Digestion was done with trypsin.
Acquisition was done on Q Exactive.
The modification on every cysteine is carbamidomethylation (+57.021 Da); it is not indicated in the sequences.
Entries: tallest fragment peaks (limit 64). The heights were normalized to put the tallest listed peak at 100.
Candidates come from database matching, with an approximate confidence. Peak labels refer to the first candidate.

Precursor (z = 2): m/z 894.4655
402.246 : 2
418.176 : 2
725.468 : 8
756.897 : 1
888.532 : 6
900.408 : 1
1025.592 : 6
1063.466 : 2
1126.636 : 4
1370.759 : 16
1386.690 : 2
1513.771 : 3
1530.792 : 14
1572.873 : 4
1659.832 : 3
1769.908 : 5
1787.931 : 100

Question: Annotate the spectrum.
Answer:
402.25,y4
418.18,b3
725.47,y7
756.90,y13-H2O++
888.53,y8
900.41,b7
1025.59,y9
1063.47,b8
1126.64,y10
1370.76,y12
1386.69,b11
1513.77,y13-NH3
1530.79,y13
1659.83,y14
1787.93,prec

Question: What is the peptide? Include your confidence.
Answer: {"KECPFTHYPLILGGR": "99%"}

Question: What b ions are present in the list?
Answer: b3, b7, b8 and b11.

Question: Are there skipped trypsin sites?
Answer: 1, after K1.

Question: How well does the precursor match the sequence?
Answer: m/z (calc) = 894.4667; error = -1.3 ppm.

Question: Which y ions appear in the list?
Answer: y4, y7, y8, y9, y10, y12, y13 and y14.